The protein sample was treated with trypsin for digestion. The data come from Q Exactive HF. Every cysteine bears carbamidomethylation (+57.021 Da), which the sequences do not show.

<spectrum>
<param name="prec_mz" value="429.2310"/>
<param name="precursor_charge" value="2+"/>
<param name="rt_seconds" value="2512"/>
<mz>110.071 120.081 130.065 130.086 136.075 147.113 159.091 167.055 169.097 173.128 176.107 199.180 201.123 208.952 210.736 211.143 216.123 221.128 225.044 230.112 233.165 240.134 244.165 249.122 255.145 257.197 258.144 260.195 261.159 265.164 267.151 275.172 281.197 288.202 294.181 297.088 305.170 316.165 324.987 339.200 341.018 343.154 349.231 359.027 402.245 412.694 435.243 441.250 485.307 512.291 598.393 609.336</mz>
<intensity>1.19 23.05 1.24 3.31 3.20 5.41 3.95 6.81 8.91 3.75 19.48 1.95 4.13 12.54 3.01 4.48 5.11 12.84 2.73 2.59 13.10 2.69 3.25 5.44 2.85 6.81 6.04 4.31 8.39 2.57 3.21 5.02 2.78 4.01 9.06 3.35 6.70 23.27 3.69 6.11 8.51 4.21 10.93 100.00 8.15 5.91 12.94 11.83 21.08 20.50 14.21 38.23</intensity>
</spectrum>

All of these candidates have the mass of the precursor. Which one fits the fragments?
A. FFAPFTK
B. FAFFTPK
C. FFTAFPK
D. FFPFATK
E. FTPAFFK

FTPAFFK, listed as E.

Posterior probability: 99%
Fragment assignments: 609.336 = y(5), 316.165 = int PAF, 120.081 = immonium F, 512.291 = y(4), 221.128 = a(2), 441.250 = y(3), 294.181 = y(2), 305.170 = y(5)++, 249.122 = b(2), 147.113 = y(1), 130.086 = y(1)-NH3